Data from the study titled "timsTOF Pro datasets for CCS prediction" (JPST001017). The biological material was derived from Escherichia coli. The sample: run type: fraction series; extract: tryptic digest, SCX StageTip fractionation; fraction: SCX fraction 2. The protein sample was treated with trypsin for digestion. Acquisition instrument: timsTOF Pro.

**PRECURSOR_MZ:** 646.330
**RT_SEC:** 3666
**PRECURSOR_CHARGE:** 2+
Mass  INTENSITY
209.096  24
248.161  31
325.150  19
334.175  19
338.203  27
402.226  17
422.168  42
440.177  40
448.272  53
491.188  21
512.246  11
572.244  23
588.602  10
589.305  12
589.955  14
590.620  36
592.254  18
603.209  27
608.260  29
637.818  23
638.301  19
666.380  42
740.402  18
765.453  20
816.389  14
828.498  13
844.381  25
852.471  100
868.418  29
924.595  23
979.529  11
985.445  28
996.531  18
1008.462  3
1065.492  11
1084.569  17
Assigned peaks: {"248.161": "y2", "448.272": "y4", "666.380": "y6", "765.453": "y7", "852.471": "y8", "996.531": "y10", "209.096": "b2", "440.177": "b5", "844.381": "b9", "979.529": "y10-NH3", "422.168": "b5-H2O", "608.260": "b7-H2O", "816.389": "a9", "637.818": "prec-NH3^2+", "334.175": "internal SVF"}
Candidate sequences:
1. [-17.0265]-QPSGSSVFALSTK	99%
Molecular formula: C57H90N14O20
Theoretical neutral mass: 1290.6456 Da
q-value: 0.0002
Taxon: Escherichia coli
Order not fixed by the main ion series: Q1-P2, G4-S5, F8-A9, L10-S11, T12-K13